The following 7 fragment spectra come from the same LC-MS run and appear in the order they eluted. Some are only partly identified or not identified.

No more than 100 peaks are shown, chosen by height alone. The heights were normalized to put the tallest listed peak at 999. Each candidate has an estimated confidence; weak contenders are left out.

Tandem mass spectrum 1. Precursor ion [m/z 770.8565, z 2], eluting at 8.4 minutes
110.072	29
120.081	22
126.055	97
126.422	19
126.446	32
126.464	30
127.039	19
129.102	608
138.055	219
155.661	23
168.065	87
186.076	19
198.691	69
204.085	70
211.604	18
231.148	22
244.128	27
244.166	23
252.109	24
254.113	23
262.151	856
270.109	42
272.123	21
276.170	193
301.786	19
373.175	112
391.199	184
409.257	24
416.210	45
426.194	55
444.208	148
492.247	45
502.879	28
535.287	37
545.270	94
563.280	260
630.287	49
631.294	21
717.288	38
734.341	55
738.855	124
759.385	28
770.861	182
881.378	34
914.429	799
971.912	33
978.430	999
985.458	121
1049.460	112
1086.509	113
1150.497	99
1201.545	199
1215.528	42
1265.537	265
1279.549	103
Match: FKDTAPM[+15.9949]AANTN[+0.9840]SR, very strong, 98%
Mods: oxidation on M7 and deamidation on N12 | Mass error: -0.2 ppm | Explained intensity: 66% | Protein's organism: Sordaria macrospora | Observed mass: 1539.698 Da
Assignments:
y2: 262.15
y7: 734.34
y8: 881.38
y9: 978.43
y10: 1049.46
y11: 1150.50
y12: 1265.54
b2: 276.17
b3: 391.20
b4: 492.25
b5: 563.28
b12: 1279.55
y9-CH4SO: 914.43
y11-CH4SO: 1086.51
y12-CH4SO: 1201.55
b5-H2O: 545.27
a5: 535.29
p-CH4SO^2: 738.86
int KD: 244.13
int KDTA: 416.21
F immonium: 120.08

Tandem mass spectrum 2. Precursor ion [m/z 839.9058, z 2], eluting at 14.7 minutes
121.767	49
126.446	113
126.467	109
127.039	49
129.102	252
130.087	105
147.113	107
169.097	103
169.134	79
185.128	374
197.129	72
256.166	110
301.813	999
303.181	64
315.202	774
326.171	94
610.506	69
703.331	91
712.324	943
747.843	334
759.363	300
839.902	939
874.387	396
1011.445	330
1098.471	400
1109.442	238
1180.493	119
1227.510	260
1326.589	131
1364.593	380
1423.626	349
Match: IAAPVESHN[+0.9840]GSNGEPAK, strong, 95%
Mods: deamidation on N9 | Mass error: +0.7 ppm | Explained intensity: 78% | Protein's organism: Sordaria macrospora | Observed mass: 1677.797 Da
Assignments:
y1: 147.11
y3: 315.20
y8: 759.36
y9: 874.39
y10: 1011.45
y11: 1098.47
y12: 1227.51
y13: 1326.59
y14: 1423.63
y14^2: 712.32
y15^2: 747.84
b2: 185.13
b3: 256.17
b14: 1364.59
y1-H2O: 129.10
y1-NH3: 130.09
p^2: 839.90
int AP: 169.10
int PV-CO: 169.13
int PV: 197.13
int PVE: 326.17

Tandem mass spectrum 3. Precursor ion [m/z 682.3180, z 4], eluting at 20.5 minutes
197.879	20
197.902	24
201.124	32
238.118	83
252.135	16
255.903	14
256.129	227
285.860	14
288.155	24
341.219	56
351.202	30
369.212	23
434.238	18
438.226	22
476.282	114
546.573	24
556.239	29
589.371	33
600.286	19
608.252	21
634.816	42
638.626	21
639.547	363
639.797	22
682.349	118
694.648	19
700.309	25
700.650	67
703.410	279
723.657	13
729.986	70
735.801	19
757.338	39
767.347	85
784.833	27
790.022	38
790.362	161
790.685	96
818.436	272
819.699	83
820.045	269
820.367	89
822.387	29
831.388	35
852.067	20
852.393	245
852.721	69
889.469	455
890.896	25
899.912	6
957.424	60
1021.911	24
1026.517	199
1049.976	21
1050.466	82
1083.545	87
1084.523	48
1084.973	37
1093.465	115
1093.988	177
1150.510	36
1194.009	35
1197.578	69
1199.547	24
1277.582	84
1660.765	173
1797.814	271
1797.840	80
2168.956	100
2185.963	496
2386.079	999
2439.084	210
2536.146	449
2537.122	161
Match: ATPASLSGEDHTN[-17.0265]GHANGHADNLSTLR, moderate, 65%
Observed mass: 2725.243 Da
Assignments:
y4: 476.28
y5: 589.37
y6: 703.41
y7: 818.44
y8: 889.47
y9: 1026.52
y10: 1083.55
y11: 1197.58
y12^2: 634.82
y16: 1660.77
y17: 1797.84
y20^2: 1049.98
y20^3: 700.31
y21: 2185.96
y21^2: 1093.47
y23: 2386.08
y24^3: 819.70
y25^2: 1277.58
y25^3: 852.07
b25: 2439.08
y16-NH3^2: 822.39
y17-NH3^2: 890.90
y21-NH3: 2168.96
y21-NH3^2: 1084.97
y25-H2O: 2536.15
b3-H2O: 252.14
int SL: 201.12
int PAS-H2O: 238.12
int PAS: 256.13
int SLS: 288.16
int PASL: 369.21

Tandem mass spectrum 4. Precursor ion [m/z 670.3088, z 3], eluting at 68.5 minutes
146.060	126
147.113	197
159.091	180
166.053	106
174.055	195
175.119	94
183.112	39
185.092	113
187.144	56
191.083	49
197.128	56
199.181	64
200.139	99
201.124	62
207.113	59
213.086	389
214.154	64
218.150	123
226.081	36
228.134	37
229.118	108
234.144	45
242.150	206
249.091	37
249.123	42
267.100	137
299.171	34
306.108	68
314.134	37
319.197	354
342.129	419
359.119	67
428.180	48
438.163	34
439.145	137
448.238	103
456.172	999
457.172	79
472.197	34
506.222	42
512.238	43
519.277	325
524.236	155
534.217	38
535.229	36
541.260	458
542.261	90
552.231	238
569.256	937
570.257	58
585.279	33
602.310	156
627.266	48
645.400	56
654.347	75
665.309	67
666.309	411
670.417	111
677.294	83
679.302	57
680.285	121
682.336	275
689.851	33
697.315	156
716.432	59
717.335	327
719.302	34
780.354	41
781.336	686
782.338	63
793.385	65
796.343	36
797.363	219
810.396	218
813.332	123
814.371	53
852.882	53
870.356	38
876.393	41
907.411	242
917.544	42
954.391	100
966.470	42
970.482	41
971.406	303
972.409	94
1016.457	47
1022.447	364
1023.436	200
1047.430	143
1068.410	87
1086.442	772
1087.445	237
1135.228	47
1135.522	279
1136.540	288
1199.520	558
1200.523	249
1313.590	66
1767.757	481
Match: AGIPDENILDW[+3.9949]DM[+15.9949]AETAK, strong, 90%
Mods: oxidation to kynurenine on W11 and oxidation on M13 | Mass error: -2.5 ppm | Explained intensity: 65% | Protein's organism: Sordaria macrospora | Observed mass: 2007.905 Da
Assignments:
y1: 147.11
y2: 218.15
y3: 319.20
y4: 448.24
y5: 519.28
y6: 666.31
y7: 781.34
y8: 971.41
y9: 1086.44
y10: 1199.52
y15: 1767.76
b3: 242.15
b7: 697.32
b8: 810.40
y2-H2O: 200.14
y2-NH3: 201.12
y6-CH4SO: 602.31
y7-CH4SO: 717.34
y8-CH4SO: 907.41
y8-NH3: 954.39
y9-CH4SO: 1022.45
y10-CH4SO: 1135.52
b7-H2O: 679.30
b7-NH3: 680.29
a3: 214.15
int PDE: 342.13
int DEN: 359.12
int PDEN: 456.17
int LDW[+3.9949]D: 534.22
int PDENI: 569.26
int PDENIL: 682.34
W immonium: 159.09
int PDEN iso1: 457.17
int PDENI iso1: 570.26
y7 iso1: 782.34
y8 iso1: 972.41
y9 iso1: 1087.45
y10 iso1: 1200.52

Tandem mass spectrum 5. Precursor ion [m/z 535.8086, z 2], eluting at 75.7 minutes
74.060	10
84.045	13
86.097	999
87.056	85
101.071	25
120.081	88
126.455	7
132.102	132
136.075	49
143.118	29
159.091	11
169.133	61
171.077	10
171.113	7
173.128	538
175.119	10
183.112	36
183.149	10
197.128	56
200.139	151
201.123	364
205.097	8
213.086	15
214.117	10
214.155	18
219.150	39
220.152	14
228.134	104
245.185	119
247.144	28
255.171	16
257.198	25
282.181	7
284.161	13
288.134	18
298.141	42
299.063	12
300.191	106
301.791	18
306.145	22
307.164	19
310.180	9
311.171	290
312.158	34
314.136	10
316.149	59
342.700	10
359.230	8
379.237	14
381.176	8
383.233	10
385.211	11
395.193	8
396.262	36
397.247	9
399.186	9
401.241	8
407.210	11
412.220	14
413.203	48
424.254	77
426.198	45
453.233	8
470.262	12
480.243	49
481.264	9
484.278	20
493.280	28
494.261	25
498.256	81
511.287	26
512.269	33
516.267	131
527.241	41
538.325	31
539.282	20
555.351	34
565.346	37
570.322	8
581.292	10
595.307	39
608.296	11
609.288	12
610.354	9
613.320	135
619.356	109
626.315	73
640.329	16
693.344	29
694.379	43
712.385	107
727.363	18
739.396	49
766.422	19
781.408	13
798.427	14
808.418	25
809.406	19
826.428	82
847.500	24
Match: SVEPVNTVLI, very strong, 99%
Mods: none | Mass error: +0.7 ppm | Explained intensity: 39% | Protein's organism: Sordaria macrospora | Observed mass: 1069.603 Da
Assignments:
y1: 132.10
y2: 245.19
b3: 316.15
b4: 413.20
b5: 512.27
b6: 626.32
b7: 727.36
b8: 826.43
b3-H2O: 298.14
b4-H2O: 395.19
b5-H2O: 494.26
b6-H2O: 608.30
b6-NH3: 609.29
b8-H2O: 808.42
b8-NH3: 809.41
a5: 484.28
int PVN: 311.17
int PVNT: 412.22
int PVNTV: 511.29
T immonium: 74.06
E-H2O immonium: 84.05
L/I immonium: 86.10
N immonium: 87.06

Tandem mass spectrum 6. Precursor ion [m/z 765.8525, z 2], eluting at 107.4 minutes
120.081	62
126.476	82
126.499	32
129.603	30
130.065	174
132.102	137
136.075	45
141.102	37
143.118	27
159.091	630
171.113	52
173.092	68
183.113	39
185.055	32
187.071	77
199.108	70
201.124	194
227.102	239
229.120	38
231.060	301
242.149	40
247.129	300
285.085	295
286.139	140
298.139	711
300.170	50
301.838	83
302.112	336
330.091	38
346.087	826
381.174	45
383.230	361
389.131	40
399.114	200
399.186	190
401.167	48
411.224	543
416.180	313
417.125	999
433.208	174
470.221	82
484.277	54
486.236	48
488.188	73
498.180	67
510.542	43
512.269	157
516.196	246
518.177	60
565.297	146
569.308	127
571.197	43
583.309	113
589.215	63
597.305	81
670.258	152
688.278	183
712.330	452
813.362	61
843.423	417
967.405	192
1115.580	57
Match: DDDAVATPEAIWDL, very strong, 99%
Mods: none | Mass error: +1.2 ppm | Explained intensity: 72% | Protein's organism: Sordaria macrospora | Observed mass: 1529.690 Da
Assignments:
y1: 132.10
y2: 247.13
y3: 433.21
y7: 843.42
b2: 231.06
b3: 346.09
b4: 417.13
b5: 516.20
b7: 688.28
y2-H2O: 229.12
b4-H2O: 399.11
b5-H2O: 498.18
b10-H2O: 967.41
a4: 389.13
int AV-CO: 143.12
int AV: 171.11
int AT: 173.09
int DA: 187.07
int TP: 199.11
int PE: 227.10
int AVA: 242.15
int DAV: 286.14
int PEA: 298.14
int IW: 300.17
int WD: 302.11
int ATPE: 399.19
int DDAV: 401.17
int PEAI: 411.22
int AIWD: 486.24
int PEAIW: 597.31
int PEAIWD: 712.33
W immonium: 159.09

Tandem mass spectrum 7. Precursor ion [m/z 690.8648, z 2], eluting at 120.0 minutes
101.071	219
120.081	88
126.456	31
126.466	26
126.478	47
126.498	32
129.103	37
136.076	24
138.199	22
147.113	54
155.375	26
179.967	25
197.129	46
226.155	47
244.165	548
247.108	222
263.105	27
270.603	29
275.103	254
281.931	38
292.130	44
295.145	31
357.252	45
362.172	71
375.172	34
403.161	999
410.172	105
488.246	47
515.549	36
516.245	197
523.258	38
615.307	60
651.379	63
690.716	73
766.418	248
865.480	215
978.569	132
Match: [-18.0106]-EYQIVDFFLPK, moderate, 75%
Observed mass: 1379.715 Da
Assignments:
y1: 147.11
y2: 244.17
y3: 357.25
y5: 651.38
y6: 766.42
y7: 865.48
y8: 978.57
b2: 275.10
b3: 403.16
b4: 516.25
b5: 615.31
y1-H2O: 129.10
y2-H2O: 226.16
a2: 247.11
a3: 375.17
int DF: 263.11
int YQ: 292.13
int FF: 295.15
int VDF: 362.17
int DFF: 410.17
int DFFL: 523.26
Q immonium: 101.07
F immonium: 120.08
Y immonium: 136.08

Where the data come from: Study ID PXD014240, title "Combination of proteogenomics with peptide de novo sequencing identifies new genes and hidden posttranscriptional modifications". The sample was sourced from Sordaria macrospora. The digest was prepared with trypsin.